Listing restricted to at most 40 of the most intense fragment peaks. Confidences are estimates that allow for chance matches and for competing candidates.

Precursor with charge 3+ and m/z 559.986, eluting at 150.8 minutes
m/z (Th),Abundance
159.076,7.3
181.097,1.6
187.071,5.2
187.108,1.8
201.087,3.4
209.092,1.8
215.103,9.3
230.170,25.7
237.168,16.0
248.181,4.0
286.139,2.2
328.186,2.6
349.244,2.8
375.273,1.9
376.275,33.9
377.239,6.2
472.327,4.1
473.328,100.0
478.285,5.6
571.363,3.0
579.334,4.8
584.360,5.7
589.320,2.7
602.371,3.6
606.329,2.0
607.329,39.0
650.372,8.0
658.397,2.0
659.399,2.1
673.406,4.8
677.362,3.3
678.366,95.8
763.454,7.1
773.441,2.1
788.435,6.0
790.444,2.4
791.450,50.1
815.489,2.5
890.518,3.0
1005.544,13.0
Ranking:
* [+229.1629]-FTEAIVDAEPK[+229.1629]	almost certain
Molecular formula: C71[13C]8H126N14[15N]2O23; Monoisotopic mass: 1676.9391 Da; Intensity explained: 94%; Bonds covered: 10 of 10; Precursor neutral mass: 1676.936 Da
Marked peaks: 159.076 int. DA-CO, 187.071 int. DA, 187.108 int. VD-CO, 201.087 int. EA, 215.103 int. VD, 230.170 intact tag, 237.168 y2++, 286.139 int. VDA, 328.186 int. IVD, 349.244 a1, 376.275 y1, 377.239 b1, 473.328 y2, 478.285 b2, 579.334 a3, 584.360 y3-H2O, 589.320 b3-H2O, 602.371 y3, 607.329 b3, 650.372 a4, 673.406 y4, 678.366 b4, 763.454 a5, 773.441 b5-H2O, 788.435 y5, 791.450 b5, 890.518 b6, 1005.544 b7

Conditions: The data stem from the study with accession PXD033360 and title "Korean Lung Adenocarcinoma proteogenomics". Organism of origin: Homo sapiens. Conditions of this sample: material: lung tissue; clinical group: never-smoker lung adenocarcinoma without EGFR or ALK alteration; extract: tryptic peptides, high-pH reversed-phase fraction, global proteome; fraction: 11. Protease: trypsin. The mass spectrometer used was Q Exactive, with HCD as the fragmentation method.